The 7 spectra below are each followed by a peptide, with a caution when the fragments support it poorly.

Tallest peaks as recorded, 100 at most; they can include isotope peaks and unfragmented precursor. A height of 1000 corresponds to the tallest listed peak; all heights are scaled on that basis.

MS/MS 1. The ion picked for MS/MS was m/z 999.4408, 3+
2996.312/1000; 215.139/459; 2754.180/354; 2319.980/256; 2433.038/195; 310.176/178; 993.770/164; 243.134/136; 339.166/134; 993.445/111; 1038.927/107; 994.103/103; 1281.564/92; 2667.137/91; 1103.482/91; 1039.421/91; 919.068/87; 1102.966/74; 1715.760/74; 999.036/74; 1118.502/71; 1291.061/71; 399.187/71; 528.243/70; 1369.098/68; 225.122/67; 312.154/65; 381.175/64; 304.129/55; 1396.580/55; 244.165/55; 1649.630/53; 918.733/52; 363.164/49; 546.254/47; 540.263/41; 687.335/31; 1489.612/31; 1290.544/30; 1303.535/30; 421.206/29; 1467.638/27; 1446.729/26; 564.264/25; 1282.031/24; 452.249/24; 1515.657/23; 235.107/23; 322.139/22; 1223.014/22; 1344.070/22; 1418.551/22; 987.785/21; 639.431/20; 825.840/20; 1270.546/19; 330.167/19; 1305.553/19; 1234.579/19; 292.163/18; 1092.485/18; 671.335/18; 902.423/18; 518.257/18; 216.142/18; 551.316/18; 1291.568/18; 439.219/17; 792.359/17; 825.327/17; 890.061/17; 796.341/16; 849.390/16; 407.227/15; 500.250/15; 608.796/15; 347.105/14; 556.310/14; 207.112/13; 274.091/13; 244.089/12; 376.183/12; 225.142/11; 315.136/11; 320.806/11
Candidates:
* ELSSFIDKGQELC(cam)ADYSENTFTEYK, carrying a sodium ion in place of a proton (+21.982 Da) at an undetermined site | 90%
Peaks accounted for:
207.112: int. SF-CO
215.139: a2
216.142: a2 M+1
225.122: b2-H2O
235.107: int. SF
243.134: b2
292.163: y2-H2O
304.129: int. SSF-H2O
310.176: y2
312.154: b3-H2O
322.139: int. SSF
330.167: b3
363.164: int. NTF
399.187: b4-H2O
421.206: y3-H2O
439.219: y3
540.263: y4
546.254: b5-H2O
564.264: b5
608.796: b11-H2O 2+
687.335: y5
825.327: y13 2+
849.390: b15-H2O 2+
902.423: y7
918.733: y23 3+
919.068: y23 3+ M+1
993.445: p-H2O 3+
1038.927: y17 2+
1039.421: y17 2+ M+1
1102.966: y18 2+
1118.502: y9
1234.579: b11
1270.546: b22-H2O 2+
1281.564: y10
1282.031: y21-NH3 2+
1290.544: y21 2+
1344.070: b23 2+
1369.098: y23-NH3 2+
1418.551: y11
1489.612: y12
1649.630: y13
1715.760: b15
2319.980: y19
2433.038: y20
2667.137: y22
2754.180: y23
2996.312: p

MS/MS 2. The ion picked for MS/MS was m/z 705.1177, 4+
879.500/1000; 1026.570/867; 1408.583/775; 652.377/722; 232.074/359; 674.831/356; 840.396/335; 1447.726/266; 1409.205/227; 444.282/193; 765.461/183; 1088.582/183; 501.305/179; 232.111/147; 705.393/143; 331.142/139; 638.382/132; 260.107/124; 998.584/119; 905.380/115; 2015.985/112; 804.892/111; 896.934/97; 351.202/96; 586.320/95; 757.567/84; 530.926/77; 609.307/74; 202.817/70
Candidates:
* LVRPADINFLAC(cam)VMEC(cam)EGK(cam)LPSLK | 20%
* LVRPADINFLAC(cam)VMEC(cam)E(cam)GKLPSLK | 15%
* something unlisted | 65%
The doubt is over which residue is modified.
Peaks accounted for (first sequence):
232.074: int. AC(cam)
232.111: int. C(cam)V-CO
260.107: int. C(cam)V
331.142: int. AC(cam)V
444.282: y4
609.307: y10 2+
652.377: b6
674.831: y11 2+
765.461: b7
879.500: b8
998.584: a9
1026.570: b9
1088.582: y9
1447.726: y12

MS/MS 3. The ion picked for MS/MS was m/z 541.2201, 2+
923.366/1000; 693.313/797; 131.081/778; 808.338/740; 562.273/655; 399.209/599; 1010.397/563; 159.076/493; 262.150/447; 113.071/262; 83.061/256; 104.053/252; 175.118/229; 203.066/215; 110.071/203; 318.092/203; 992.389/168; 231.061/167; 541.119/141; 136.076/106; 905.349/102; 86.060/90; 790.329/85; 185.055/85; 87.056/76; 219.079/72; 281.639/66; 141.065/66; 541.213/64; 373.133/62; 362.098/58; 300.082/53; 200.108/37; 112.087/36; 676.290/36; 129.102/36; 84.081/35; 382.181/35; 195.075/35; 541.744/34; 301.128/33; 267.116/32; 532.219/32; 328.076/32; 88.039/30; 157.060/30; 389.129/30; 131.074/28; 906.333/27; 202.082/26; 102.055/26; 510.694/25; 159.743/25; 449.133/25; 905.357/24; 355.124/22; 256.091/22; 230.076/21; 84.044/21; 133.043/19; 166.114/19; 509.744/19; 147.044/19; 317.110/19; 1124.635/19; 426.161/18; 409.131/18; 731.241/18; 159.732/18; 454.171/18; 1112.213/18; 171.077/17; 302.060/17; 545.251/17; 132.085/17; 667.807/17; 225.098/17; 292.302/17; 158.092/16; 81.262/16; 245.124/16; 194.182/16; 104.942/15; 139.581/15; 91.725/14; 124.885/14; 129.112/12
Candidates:
* ASN(deam)DMYHSR | 99%
Modifications: deamidation on N3 | Theoretical neutral mass: 1080.4295 Da | Share of listed intensity explained: 81% | Backbone bonds with an ion: 8 of 8 | Order not fixed by the main ion series: none
Peaks accounted for:
88.039: imm(D)
104.053: imm(M)
110.071: imm(H)
112.087: imm(R-NH3)
129.112: imm(R)
131.081: a2
132.085: a2 M+1
136.076: imm(Y)
141.065: b2-H2O
158.092: y1-NH3
159.076: b2
175.118: y1
185.055: int. SN(deam)-H2O
203.066: int. SN(deam)
225.098: int. HS
231.061: int. N(deam)D
245.124: y2-NH3
256.091: b3-H2O
262.150: y2
281.639: y4 2+
300.082: int. SN(deam)D-H2O
301.128: int. YH
318.092: int. SN(deam)D
362.098: int. N(deam)DM
382.181: y3-NH3
389.129: b4
399.209: y3
449.133: int. SN(deam)DM
532.219: p-H2O 2+
562.273: y4
676.290: y5-NH3
693.313: y5
790.329: y6-H2O
808.338: y6
905.357: y7-H2O
906.333: y7-NH3
923.366: y7
992.389: y8-H2O
1010.397: y8

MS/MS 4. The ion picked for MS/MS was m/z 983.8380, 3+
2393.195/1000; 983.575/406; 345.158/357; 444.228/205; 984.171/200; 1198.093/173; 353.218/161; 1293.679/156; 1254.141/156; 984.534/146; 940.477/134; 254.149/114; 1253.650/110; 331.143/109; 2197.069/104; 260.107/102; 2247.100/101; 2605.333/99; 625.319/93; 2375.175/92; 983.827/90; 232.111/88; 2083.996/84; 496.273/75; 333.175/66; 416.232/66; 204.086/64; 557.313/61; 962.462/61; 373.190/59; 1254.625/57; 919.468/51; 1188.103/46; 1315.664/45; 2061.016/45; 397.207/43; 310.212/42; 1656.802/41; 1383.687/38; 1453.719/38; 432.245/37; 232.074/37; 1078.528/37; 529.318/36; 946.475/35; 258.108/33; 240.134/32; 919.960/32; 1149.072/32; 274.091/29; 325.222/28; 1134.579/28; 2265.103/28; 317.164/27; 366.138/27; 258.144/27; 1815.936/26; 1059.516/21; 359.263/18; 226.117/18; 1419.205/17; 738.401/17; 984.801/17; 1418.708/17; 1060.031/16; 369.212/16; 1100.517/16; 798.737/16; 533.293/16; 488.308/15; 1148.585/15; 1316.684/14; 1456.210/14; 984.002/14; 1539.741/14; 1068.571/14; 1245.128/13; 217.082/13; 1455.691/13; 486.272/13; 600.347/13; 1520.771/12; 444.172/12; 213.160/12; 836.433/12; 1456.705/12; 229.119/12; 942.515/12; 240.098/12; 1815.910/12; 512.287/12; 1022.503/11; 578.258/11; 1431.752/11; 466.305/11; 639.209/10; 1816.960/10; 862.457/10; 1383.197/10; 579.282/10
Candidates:
* IAC(cam)VLPVLMDGIQSHPQKPFYTVGEK with a sodium ion in place of a proton (+21.982 Da); the site is not settled | 90%
Peaks accounted for:
213.160: int. VL
226.117: int. PQ
232.074: int. AC(cam)
232.111: int. C(cam)V-CO
258.144: y2-H2O
260.107: int. C(cam)V
310.212: int. VLP
317.164: a3
331.143: int. AC(cam)V
333.175: y3
345.158: b3
373.190: int. C(cam)VL
416.232: a4
432.245: y4
444.228: b4
529.318: a5
533.293: y5
557.313: b5
578.258: int. PVLMD(na)
940.477: y8
1068.571: y9
1134.579: b10
1148.585: y20 2+
1188.103: y21-H2O 2+
1245.128: y22-NH3 2+
1253.650: y22 2+
1254.141: y22 2+ M+1
1293.679: y11
1383.197: y24 2+
1418.708: y25 2+
1419.205: y25 2+ M+1
1656.802: b15
1815.936: y16
2083.996: y18
2197.069: y19
2375.175: y21-H2O
2393.195: y21
2605.333: y23

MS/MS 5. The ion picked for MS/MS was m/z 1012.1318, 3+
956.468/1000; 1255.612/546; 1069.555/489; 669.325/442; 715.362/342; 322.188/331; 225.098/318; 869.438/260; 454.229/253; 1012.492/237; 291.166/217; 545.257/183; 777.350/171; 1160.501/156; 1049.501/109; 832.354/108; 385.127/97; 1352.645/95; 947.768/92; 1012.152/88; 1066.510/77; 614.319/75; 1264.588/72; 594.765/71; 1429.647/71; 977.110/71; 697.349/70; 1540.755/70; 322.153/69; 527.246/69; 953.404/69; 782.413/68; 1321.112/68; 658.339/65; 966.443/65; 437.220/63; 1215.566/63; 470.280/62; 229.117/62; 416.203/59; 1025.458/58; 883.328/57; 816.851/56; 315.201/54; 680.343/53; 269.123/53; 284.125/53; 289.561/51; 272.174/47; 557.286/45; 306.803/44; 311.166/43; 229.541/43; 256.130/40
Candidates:
* GLKEGETP(ox)GNFMEDEQWLSSISQYSGK via the M+1 peak | 55%
* GLKEGETPGNFM(ox)EDEQWLSSISQYSGK via the M+1 peak | 35%
The doubt is over which residue is modified.
Peaks accounted for (first sequence):
291.166: y3
454.229: y4
614.319: b6
669.325: y6
697.349: b7-H2O
715.362: b7
782.413: y7
816.851: b15-H2O 2+
869.438: y8
956.468: y9
1069.555: y10

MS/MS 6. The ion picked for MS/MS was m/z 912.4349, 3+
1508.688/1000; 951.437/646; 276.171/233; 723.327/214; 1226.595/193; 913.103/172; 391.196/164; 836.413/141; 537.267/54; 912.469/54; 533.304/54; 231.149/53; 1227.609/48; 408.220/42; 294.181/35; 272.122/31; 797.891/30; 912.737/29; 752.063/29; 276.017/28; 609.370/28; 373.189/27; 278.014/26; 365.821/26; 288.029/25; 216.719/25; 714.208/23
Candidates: no reliable match

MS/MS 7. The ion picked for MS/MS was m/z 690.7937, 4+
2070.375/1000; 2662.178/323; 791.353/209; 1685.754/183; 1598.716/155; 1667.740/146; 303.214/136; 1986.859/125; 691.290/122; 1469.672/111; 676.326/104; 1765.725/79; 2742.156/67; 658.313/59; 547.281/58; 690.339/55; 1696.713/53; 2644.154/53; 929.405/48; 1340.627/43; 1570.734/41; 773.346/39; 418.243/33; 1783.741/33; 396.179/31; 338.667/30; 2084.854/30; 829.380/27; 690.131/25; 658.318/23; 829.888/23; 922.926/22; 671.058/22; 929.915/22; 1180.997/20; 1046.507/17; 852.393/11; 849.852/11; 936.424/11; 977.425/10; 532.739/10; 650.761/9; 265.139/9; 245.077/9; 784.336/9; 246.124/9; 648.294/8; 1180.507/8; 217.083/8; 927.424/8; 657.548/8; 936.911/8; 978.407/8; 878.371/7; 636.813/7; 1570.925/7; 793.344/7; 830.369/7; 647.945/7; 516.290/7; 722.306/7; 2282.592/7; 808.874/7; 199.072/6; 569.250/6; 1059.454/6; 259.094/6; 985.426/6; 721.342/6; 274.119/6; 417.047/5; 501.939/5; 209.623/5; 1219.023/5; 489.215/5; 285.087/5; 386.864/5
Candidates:
* GSEEYRAPRPQS(ph)EESWDEEDKR | 55%
* GSEEYRAPRPQSEES(ph)WDEEDKR | 25%
* GS(ph)EEYRAPRPQSEESWDEEDKR | 5%
* something unlisted | 15%
The doubt is over which residue is modified.
Peaks accounted for (first sequence):
199.072: int. SE-H2O
209.623: y3 2+
217.083: int. SE
245.077: int. DE
246.124: int. SW-CO
259.094: int. EE
265.139: y4-H2O 2+
274.119: int. SW
303.214: y2
338.667: y5 2+
396.179: y6 2+
418.243: y3
489.215: y7 2+
532.739: y8 2+
547.281: y4
658.318: y5-H2O
676.326: y5
722.306: b6
773.346: y6-H2O
784.336: b13 2+
791.353: y6
793.344: b7
936.424: b16-H3PO4 2+
977.425: y7
985.426: b16 2+
1046.507: b9
1180.507: b20-H3PO4 2+
1340.627: b12-H3PO4
1469.672: b13-H3PO4
1598.716: b14-H3PO4
1685.754: b15-H3PO4
1696.713: b14
1765.725: b15-H2O
1783.741: b15
1986.859: b17-H3PO4
2084.854: b17

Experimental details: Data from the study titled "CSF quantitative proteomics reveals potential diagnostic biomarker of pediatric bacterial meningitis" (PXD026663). The sample comes from Homo sapiens. For digestion, trypsin was used. Tandem mass spectra were obtained on Q Exactive. The peak lists were processed by MaxQuant, which moves fragments of known charge to their 1+ m/z.